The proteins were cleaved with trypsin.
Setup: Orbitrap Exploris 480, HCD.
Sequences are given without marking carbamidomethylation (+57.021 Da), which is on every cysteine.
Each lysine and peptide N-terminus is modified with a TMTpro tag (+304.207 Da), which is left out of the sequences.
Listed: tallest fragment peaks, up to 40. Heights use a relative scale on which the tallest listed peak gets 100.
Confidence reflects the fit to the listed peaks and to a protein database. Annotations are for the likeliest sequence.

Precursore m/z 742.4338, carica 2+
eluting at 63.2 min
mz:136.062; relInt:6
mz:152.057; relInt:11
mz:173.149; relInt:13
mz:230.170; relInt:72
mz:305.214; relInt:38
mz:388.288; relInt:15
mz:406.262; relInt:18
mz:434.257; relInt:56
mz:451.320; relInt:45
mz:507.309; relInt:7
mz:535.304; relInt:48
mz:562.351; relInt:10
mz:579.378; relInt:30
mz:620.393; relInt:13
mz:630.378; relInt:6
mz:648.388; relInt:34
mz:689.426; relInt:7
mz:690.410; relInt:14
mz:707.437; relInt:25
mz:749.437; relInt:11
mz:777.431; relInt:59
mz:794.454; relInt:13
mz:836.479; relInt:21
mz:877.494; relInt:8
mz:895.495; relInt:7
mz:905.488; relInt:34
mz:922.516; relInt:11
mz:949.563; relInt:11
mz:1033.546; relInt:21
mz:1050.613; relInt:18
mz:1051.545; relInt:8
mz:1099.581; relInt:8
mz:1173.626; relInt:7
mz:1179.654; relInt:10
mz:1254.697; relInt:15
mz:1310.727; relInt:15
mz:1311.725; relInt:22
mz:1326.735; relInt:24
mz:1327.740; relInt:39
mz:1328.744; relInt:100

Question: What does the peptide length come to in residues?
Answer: Its length is 7 residues.

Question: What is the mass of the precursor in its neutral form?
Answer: The calculation (m/z − 1.00728) × 2 returns 1482.853 Da.

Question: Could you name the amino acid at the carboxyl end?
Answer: K, that is, lysine.

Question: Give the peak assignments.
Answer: cleaved tag (305.21) | a1 (406.26) | b1 (434.26) | y1 (451.32) | a2 (507.31) | b2 (535.30) | y2-NH3 (562.35) | y2 (579.38) | a3 (620.39) | b3-H2O (630.38) | b3 (648.39) | y3-H2O (689.43) | y3-NH3 (690.41) | y3 (707.44) | a4 (749.44) | b4 (777.43) | y4 (836.48) | a5 (877.49) | b5 (905.49) | y5 (949.56) | b6 (1033.55) | y6 (1050.61)

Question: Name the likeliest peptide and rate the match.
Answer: ETLEQQK
Confidence in the match: almost certain
Alternatives: nothing close

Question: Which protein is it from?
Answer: Coatomer subunit alpha (COPA, P53621), residues 1076 to 1082.

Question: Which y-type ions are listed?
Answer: y1, y2, y3, y4, y5 and y6.

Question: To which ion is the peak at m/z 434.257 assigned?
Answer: m/z 434.257 is identified as b1, representing the first residue (E), charge 1+.

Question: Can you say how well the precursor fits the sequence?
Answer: Taking 742.4342 as the calculated m/z, the error equals -0.6 ppm.